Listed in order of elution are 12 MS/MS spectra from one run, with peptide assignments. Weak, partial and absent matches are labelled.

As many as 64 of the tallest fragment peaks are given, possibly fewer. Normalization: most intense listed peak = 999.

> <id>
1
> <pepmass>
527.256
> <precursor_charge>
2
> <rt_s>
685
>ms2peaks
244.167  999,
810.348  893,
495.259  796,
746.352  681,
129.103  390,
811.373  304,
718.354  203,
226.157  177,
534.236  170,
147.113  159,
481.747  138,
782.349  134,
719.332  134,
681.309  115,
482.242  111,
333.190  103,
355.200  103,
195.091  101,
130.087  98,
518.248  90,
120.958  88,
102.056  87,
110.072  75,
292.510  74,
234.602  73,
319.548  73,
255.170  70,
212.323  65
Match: unidentified

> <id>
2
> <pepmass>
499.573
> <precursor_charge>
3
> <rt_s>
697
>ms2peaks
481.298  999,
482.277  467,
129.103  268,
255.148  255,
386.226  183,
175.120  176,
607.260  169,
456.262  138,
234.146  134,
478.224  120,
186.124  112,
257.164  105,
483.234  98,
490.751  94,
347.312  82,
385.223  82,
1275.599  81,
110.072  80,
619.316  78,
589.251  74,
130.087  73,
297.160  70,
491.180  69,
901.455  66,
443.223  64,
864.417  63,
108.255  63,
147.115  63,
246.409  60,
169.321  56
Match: not identified

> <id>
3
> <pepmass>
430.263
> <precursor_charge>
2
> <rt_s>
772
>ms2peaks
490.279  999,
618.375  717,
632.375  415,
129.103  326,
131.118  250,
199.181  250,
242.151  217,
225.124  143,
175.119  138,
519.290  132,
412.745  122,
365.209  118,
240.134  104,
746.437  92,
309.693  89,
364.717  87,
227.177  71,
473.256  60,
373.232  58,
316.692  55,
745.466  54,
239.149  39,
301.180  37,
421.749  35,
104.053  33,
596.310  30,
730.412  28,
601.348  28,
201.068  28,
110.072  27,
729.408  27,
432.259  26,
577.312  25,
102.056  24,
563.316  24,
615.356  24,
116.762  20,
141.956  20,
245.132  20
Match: LQKPFAR
Certainty: likely, 80%
Fragment matches:
175.119 → y(1)
490.279 → y(4)
618.375 → y(5)
309.693 → y(5)²⁺
746.437 → y(6)
242.151 → b(2)
473.256 → y(4)-NH3
601.348 → y(5)-NH3
301.180 → y(5)-NH3²⁺
729.408 → y(6)-NH3
365.209 → y(6)-NH3²⁺
225.124 → b(2)-NH3
421.749 → parent-NH3²⁺
245.132 → PF internal

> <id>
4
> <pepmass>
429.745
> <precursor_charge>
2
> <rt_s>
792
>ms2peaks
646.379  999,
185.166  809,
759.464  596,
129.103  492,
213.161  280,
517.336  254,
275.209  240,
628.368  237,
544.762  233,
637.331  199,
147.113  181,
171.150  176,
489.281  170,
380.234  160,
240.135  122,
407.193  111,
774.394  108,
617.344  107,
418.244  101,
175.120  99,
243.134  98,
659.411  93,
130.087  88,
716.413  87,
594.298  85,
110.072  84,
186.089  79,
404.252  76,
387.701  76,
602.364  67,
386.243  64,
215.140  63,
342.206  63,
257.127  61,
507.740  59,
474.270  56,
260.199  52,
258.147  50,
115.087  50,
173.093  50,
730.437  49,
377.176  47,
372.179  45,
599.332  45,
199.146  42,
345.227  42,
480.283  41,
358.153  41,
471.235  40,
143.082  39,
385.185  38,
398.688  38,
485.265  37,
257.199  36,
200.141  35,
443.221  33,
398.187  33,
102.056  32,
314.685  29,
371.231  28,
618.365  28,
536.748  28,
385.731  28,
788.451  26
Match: AANLASGVR
Certainty: likely, 75%
Also possible: QLQARDK (long shot, 10%)
Different peptides fit this precursor.
Fragment matches under the best match:
175.120 → y(1)
418.244 → y(4)
489.281 → y(5)
602.364 → y(6)
716.413 → y(7)
143.082 → b(2)
257.127 → b(3)
115.087 → a(2)

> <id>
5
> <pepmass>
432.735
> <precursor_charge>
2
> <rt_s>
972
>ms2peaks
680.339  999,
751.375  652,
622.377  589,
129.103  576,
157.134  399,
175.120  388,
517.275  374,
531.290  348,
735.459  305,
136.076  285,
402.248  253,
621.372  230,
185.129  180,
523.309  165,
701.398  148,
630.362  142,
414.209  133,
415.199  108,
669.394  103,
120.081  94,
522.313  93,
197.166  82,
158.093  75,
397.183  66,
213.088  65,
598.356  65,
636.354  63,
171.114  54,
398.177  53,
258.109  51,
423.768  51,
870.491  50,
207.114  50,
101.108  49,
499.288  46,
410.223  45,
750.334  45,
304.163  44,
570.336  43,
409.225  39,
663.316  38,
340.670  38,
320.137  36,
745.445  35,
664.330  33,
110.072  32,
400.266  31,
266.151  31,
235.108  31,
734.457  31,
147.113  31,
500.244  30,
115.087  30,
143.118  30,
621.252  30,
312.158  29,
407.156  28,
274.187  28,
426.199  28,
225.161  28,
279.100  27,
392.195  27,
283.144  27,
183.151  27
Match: LAYDQVR
Certainty: very likely, 95%
Fragment matches:
175.120 → y(1)
274.187 → y(2)
402.248 → y(3)
517.275 → y(4)
680.339 → y(5)
340.670 → y(5)²⁺
751.375 → y(6)
185.129 → b(2)
158.093 → y(1)-NH3
500.244 → y(4)-NH3
663.316 → y(5)-NH3
157.134 → a(2)
207.114 → AY-CO internal
235.108 → AY internal
279.100 → YD internal
407.156 → YDQ internal
136.076 → imm(Y)
Probable co-eluting peptide: LKDAAVAVVQER (3+, m/z 433.59): y(2) 304.163, b(5) 499.288, y(4) 531.290, b(6) 598.356, y(5) 630.362, b(7) 669.394, y(6) 701.398

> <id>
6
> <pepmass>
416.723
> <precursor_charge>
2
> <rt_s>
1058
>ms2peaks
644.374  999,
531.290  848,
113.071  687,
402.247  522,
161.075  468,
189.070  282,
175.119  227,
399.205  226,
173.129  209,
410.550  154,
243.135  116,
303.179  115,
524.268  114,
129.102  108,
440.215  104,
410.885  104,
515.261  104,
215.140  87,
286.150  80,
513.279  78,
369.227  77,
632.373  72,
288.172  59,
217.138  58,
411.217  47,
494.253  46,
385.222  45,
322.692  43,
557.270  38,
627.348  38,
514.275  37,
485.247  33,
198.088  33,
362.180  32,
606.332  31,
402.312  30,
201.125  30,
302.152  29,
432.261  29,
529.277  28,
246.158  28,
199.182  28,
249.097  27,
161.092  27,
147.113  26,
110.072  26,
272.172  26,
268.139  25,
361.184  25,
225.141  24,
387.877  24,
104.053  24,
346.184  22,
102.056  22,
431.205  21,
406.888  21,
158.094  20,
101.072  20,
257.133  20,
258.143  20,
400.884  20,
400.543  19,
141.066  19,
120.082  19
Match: GMLEVQR
Certainty: very likely, 85%
Fragment matches:
175.119 → y(1)
303.179 → y(2)
402.247 → y(3)
531.290 → y(4)
644.374 → y(5)
322.692 → y(5)²⁺
189.070 → b(2)
302.152 → b(3)
158.094 → y(1)-NH3
286.150 → y(2)-NH3
385.222 → y(3)-NH3
513.279 → y(4)-H2O
627.348 → y(5)-NH3
161.075 → a(2)
215.140 → LE-CO internal
243.135 → LE internal
101.072 → imm(Q)
102.056 → imm(E)
104.053 → imm(M)

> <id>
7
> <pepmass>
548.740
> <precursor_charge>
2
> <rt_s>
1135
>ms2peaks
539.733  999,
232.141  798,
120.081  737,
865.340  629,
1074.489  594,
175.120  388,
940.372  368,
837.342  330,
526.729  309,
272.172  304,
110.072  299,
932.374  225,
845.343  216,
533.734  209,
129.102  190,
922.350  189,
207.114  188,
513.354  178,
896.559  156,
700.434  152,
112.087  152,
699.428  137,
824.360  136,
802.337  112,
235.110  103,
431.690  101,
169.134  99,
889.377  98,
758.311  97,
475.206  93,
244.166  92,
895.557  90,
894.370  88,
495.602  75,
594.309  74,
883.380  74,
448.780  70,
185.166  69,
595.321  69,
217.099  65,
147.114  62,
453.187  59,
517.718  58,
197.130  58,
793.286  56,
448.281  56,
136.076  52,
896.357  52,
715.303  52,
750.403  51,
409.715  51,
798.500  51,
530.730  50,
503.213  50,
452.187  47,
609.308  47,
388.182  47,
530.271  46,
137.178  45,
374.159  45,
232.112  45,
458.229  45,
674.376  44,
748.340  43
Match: unknown

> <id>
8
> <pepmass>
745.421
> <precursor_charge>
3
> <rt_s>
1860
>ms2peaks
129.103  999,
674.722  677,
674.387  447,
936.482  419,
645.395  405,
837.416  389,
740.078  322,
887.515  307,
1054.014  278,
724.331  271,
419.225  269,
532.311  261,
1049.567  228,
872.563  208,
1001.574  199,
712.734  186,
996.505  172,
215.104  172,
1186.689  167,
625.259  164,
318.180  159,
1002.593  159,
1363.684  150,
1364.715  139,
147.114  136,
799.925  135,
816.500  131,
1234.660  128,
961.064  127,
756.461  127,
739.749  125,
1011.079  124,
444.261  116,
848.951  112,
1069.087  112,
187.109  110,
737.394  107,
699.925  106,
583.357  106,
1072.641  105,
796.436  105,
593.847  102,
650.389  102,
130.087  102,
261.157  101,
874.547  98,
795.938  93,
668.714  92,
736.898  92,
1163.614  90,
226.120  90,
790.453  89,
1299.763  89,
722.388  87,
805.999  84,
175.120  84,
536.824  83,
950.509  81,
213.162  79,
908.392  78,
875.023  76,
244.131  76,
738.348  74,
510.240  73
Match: unassigned

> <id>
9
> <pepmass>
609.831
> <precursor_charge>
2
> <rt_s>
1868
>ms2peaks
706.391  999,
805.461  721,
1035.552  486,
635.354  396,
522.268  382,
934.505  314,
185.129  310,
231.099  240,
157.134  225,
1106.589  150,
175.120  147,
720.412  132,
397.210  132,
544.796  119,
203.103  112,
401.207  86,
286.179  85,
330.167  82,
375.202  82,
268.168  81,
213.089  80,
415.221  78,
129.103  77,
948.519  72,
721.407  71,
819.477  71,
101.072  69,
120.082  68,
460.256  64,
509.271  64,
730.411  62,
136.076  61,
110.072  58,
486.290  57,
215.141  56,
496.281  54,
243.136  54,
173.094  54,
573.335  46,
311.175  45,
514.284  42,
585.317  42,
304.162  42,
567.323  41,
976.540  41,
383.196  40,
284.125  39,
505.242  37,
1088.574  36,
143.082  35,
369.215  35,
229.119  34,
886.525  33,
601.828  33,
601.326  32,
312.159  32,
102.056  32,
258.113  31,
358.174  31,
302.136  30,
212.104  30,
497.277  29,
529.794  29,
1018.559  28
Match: AAQEVFLGRDL
Certainty: very likely, 85%
Fragment matches:
460.256 → y(4)
573.335 → y(5)
720.412 → y(6)
819.477 → y(7)
948.519 → y(8)
143.082 → b(2)
229.119 → y(2)-H2O
529.794 → y(9)-H2O²⁺
601.326 → parent-NH3²⁺
101.072 → imm(Q)
102.056 → imm(E)
120.082 → imm(F)
601.828 → parent-NH3²⁺ M+1
Probable co-eluting peptide: LATEVAIFAER (2+, m/z 610.34): y(1) 175.120, b(2) 185.129, b(3) 286.179, y(2) 304.162, y(3) 375.202, b(4) 415.221, y(4) 522.268, y(5) 635.354, y(6) 706.391, y(7) 805.461, y(8) 934.505, y(9) 1035.552, y(10) 1106.589

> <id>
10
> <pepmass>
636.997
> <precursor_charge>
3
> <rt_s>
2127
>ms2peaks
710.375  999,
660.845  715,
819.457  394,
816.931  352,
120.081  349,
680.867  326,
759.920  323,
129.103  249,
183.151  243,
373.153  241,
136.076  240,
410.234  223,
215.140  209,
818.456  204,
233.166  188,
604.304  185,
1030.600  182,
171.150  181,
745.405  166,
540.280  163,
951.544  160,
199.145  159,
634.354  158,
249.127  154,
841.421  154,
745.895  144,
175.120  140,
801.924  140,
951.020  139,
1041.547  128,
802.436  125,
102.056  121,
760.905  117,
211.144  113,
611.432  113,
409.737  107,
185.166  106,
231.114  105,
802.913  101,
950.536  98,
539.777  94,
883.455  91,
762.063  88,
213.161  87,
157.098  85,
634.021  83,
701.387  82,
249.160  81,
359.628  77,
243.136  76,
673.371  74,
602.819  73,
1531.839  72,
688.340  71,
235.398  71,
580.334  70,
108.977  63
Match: EFNVVIESFRPGVMER
Certainty: near certain, 99%
Fragment matches:
175.120 → y(1)
688.340 → y(6)
539.777 → y(9)²⁺
604.304 → y(10)²⁺
660.845 → y(11)²⁺
710.375 → y(12)²⁺
759.920 → y(13)²⁺
816.931 → y(14)²⁺
373.153 → b(3)-H2O
102.056 → a(1)
249.127 → a(2)
120.081 → imm(F)

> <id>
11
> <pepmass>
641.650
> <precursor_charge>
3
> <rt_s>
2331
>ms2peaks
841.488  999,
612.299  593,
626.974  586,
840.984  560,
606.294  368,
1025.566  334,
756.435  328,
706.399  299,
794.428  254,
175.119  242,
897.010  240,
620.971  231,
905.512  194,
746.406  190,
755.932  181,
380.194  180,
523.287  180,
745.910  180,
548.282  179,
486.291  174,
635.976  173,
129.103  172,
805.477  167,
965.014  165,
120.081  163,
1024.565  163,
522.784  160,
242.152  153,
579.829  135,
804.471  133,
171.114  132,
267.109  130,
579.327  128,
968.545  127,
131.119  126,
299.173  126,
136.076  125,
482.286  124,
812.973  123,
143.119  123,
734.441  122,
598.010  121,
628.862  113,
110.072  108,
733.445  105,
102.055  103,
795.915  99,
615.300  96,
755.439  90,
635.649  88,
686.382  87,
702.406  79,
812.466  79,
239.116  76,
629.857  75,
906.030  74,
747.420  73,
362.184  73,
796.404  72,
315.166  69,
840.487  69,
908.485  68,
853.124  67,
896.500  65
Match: unidentified

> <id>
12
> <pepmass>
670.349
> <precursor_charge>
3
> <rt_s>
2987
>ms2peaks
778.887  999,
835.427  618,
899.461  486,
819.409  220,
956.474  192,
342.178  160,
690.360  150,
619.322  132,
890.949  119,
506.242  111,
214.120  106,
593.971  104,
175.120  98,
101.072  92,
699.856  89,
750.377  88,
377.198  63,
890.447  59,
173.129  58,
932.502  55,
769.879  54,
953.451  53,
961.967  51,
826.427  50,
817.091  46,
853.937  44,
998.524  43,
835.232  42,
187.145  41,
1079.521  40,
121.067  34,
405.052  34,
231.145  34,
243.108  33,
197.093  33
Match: unassigned

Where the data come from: The sample was taken from Desulfofundulus sp. TPOSR. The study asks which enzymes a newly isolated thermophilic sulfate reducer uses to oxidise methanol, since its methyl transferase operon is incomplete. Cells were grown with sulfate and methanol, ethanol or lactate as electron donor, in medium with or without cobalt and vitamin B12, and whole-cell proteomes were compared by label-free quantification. The digest was prepared with trypsin. How were the spectra acquired? On Orbitrap Exploris 480, using HCD.